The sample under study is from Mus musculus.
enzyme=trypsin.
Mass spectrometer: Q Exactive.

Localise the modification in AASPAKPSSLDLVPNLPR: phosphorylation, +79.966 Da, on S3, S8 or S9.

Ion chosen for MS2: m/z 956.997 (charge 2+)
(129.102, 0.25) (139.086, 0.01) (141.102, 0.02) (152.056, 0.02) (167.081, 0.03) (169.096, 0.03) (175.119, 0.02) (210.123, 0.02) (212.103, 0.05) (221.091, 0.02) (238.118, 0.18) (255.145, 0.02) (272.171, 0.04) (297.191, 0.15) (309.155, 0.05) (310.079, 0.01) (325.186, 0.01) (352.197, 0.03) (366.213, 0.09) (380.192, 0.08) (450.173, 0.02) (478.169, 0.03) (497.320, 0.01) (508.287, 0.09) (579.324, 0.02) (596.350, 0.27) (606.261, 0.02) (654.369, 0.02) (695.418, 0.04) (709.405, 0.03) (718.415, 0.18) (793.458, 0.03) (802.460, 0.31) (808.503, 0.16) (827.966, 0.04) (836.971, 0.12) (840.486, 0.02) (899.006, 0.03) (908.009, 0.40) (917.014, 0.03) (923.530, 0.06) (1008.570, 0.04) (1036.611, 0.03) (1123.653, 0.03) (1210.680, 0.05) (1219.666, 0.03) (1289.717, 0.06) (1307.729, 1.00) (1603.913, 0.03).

The modified site is S3, giving AAS[Phospho]PAKPSSLDLVPNLPR. Compatible with y13^2+ at 718.415, y15^2+ at 802.460 and y12 at 1307.729: S3. Not compatible: S8. ion(s): y13^2+ at 718.415, y15^2+ at 802.460 and y12 at 1307.729 | fits: S3 | does not fit: S9.

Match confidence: 99%
Fragment annotation: y12 = 1307.729, p-H3PO4^2+ = 908.009, y15^2+ = 802.460, y5 = 596.350, y13^2+ = 718.415, y7 = 808.503, internal PAK = 297.191, y16-H3PO4^2+ = 836.971, b6-H3PO4 = 508.287, b5-H3PO4 = 380.192, y8 = 923.530, y12-H2O = 1289.717, b4-H3PO4 = 309.155, b3-H3PO4 = 212.103, y11 = 1210.680, y6 = 695.418, y2 = 272.171, internal PA = 169.096, y10 = 1123.653, y9 = 1036.611, y13-H2O^2+ = 709.405, y15 = 1603.913, b5 = 478.169, b13-H3PO4 = 1219.666, y15-H2O^2+ = 793.458, y12^2+ = 654.369, y5-NH3 = 579.324, y2-NH3 = 255.145, a5 = 450.173, b6 = 606.261, y1 = 175.119, internal PA-CO = 141.102, internal PNL = 325.186, b3 = 310.079